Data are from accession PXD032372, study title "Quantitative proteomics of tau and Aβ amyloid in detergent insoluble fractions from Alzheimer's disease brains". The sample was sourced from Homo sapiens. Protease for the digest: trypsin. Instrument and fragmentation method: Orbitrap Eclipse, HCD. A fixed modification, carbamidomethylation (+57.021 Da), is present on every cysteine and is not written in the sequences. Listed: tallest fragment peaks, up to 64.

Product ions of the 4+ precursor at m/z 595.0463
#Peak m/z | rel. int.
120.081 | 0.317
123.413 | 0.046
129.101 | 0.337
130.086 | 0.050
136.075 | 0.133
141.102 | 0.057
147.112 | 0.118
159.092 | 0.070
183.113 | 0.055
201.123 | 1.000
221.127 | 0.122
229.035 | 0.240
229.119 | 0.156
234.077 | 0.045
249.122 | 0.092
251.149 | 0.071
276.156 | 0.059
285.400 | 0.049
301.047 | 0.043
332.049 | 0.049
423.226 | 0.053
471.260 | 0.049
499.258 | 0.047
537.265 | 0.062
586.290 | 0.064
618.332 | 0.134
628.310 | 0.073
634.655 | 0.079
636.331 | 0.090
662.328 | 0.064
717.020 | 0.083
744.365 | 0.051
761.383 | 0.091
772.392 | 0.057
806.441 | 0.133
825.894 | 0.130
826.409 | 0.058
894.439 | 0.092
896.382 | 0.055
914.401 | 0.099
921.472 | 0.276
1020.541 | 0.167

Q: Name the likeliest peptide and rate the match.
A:
* DLTFLHEGNDSKVDGLVNFEK	99%

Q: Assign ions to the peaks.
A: 147.11 y1, 276.16 y2, 423.23 y3, 537.27 y4, 636.33 y5, 806.44 y7, 921.47 y8, 1020.54 y9, 618.33 y11^2+, 761.38 y14^2+, 825.89 y15^2+, 894.44 y16^2+, 717.02 y19^3+, 229.12 b2, 744.37 b20^3+, 129.10 y1-18, 130.09 y1-17, 201.12 a2, 221.13 int TF-28, 249.12 int TF, 251.15 int LH, 120.08 F immonium

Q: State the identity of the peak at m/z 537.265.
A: That peak, m/z 537.265, is y4: the last 4 residues (NFEK), charge 1+.

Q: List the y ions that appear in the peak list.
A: y1, y2, y3, y4, y5, y7, y8, y9, y11, y14, y15, y16 and y19.

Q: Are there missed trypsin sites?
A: The number of missed sites is 1: after K12.